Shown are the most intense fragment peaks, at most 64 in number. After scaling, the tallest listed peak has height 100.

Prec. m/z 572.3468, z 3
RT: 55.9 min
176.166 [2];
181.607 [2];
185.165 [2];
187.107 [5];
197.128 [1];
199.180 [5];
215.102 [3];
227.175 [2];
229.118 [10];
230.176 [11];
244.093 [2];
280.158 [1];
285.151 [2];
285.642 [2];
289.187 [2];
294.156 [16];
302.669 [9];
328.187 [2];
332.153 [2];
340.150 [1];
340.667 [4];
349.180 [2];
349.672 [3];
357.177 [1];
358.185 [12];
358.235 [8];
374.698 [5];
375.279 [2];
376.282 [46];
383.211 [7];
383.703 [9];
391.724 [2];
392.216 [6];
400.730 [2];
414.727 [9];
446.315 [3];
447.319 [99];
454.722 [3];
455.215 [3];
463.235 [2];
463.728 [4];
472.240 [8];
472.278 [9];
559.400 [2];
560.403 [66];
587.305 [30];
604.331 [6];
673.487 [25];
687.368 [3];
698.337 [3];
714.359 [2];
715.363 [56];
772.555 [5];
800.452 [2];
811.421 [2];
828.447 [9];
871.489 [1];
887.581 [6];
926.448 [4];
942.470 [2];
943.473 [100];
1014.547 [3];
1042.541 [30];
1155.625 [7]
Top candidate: (tmt)-QNDQIDVLLAK(tmt)
Conf.: secure
PTMs: a TMT 6/10/11-plex tag on the N-terminus and a TMT 6/10/11-plex tag on K11
Share of listed intensity explained: 78%
Bonds covered: 10 of 10
Protein's organism: Escherichia coli
Order not shown by the fragments: none
Peaks accounted for: int DV-CO = 187.107, int LL-CO = 199.180, int DV = 215.102, int LL = 227.175, int ID = 229.118, int DQ = 244.093, int IDV = 328.187, int DQI = 357.177, b1+ = 358.235, y1+ = 376.282, y2+ = 447.319, b2+ = 472.278, y3+ = 560.403, b3+ = 587.305, y4+ = 673.487, a4+ = 687.368, b4-NH3+ = 698.337, b4+ = 715.363, y5+ = 772.555, a5+ = 800.452, b5-NH3+ = 811.421, b5+ = 828.447, y6+ = 887.581, b6-NH3+ = 926.448, b6+ = 943.473, a7+ = 1014.547, b7+ = 1042.541, b8+ = 1155.625

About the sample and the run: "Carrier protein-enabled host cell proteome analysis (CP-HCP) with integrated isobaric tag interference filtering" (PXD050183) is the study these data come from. Species sampled: Escherichia coli. Sample details: strain: DH5-alpha; material: cell lysate digest; medium: LB broth. The protease used was trypsin. Mass spectrometer Orbitrap Fusion, fragmentation HCD.